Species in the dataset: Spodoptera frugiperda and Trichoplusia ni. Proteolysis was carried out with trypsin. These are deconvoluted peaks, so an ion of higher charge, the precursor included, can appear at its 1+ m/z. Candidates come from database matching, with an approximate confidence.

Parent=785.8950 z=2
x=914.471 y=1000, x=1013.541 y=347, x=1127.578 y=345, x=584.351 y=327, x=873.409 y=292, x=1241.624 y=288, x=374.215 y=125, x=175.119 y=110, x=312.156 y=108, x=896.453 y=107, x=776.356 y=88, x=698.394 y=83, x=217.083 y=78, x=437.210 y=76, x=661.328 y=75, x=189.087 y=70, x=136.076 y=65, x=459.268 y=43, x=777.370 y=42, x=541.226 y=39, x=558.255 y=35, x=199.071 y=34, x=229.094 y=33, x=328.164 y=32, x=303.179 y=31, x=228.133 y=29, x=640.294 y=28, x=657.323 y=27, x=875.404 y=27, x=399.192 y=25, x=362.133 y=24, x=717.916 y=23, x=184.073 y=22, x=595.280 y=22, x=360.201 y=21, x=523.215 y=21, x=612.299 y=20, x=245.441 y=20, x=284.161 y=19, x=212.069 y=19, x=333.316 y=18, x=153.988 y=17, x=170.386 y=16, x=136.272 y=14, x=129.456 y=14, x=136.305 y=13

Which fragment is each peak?
y1 175.119
a2 189.087
b2-H2O 199.071
b2 217.083
int(LN) 228.133
int(NN) 229.094
y2 303.179
b3-H2O 312.156
int(NNV) 328.164
y3 374.215
b5-NH3 541.226
b5 558.255
y5 584.351
b6-NH3 640.294
b6 657.323
y6 698.394
y8-H2O 896.453
y8 914.471
y9 1013.541
y10 1127.578
y11 1241.624

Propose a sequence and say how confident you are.
DTLNNVESNPIAQR
ID confidence: firm, 99%

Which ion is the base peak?
m/z: 914.471 | Ion: y8 | Description: the last 8 residues (ESNPIAQR), charge 1+

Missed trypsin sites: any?
None were missed.

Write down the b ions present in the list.
b2, b5 and b6.

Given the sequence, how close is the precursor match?
Computed m/z 785.8946, giving +0.5 ppm error.